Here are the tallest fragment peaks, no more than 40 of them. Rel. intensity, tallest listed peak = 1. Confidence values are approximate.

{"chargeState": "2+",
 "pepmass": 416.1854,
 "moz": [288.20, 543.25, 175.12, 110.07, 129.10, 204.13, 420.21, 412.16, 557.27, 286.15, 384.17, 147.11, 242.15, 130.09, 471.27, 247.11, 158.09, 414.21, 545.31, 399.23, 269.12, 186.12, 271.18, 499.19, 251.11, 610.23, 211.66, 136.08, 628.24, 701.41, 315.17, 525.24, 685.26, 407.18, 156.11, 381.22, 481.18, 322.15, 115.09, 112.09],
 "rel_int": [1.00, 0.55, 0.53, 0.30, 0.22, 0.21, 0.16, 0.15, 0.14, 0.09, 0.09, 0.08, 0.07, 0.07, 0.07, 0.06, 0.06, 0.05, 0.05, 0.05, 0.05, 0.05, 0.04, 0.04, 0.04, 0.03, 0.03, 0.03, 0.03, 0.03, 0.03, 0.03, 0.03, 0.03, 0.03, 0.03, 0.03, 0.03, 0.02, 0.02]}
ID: [Gln->pyro-Glu]-QYHSEGK, near certain, 99%
PTMs: cyclisation to pyroglutamate on the N-terminus
Calculated monoisotopic mass: 830.3559 Da
Error: +0.4 ppm
Explained intensity: 38%
Cleavages seen: 5 of 6
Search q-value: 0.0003
Organism: Bacillus subtilis
Precursor neutral mass: 830.356 Da
Residues the ladder does not order: Q1-Y2
What each peak is: 110.07 imm. H; 129.10 y1-H2O; 204.13 y2; 420.21 y4; 412.16 b3; 557.27 y5; 384.17 a3; 147.11 y1; 130.09 y1-NH3; 247.11 a2; 186.12 y2-H2O; 499.19 b4; 610.23 b5-H2O; 136.08 imm. Y; 628.24 b5; 315.17 y3-H2O; 685.26 b6; 407.18 parent-H2O++; 481.18 b4-H2O

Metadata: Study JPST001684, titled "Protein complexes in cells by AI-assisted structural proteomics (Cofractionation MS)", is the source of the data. Sample origin: Bacillus subtilis subsp. subtilis str. 168. Protease for the digest: trypsin. Data were collected on Q Exactive.